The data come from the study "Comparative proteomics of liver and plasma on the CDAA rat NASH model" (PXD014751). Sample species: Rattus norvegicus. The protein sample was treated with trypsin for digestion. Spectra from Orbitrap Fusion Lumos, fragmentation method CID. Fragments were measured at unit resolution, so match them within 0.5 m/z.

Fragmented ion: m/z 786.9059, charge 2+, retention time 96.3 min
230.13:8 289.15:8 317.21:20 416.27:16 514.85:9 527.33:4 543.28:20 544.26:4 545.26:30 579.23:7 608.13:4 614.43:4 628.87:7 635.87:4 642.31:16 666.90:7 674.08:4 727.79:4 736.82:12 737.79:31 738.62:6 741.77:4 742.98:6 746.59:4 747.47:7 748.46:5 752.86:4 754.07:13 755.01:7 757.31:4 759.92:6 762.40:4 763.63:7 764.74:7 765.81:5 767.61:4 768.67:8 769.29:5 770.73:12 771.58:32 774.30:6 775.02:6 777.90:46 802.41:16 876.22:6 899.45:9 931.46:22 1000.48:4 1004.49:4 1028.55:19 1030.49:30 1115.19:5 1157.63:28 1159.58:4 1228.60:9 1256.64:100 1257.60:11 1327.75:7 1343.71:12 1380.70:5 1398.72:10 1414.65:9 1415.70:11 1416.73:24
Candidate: [TMT6plex]-SPEVEQEEAVAR (99%)
Modified residues: a TMT 6/10/11-plex tag on the N-terminus
Formula: C63[13C]4H110N17[15N]O25
Calculated mass: 1571.7994 Da
Matched intensity: 63%
Bond coverage: 11 of 11
Source protein: Microtubule-actin crosslinking factor 1 (Macf1, M9MMM9)
Ion assignments:
416.27,y4
545.26,y5 +E
802.41,y7 +QE
931.46,y8 +E
1030.49,y9 +V
1159.58,y10 +E
1256.64,y11 +P
628.87,y11^2+
317.21,b1 +[TMT6plex]-S
543.28,b3 +PE
642.31,b4 +V
771.58,b5 +E
899.45,b6 +Q
1028.55,b7 +E
1157.63,b8 +E
1228.60,b9 +A
1327.75,b10 +V
1398.72,b11 +A
527.33,y5-18
1380.70,b11-18
289.15,a1
614.43,a4
1000.48,a7
777.90,precursor-18^2+
544.26,b3 isotope
1257.60,y11 isotope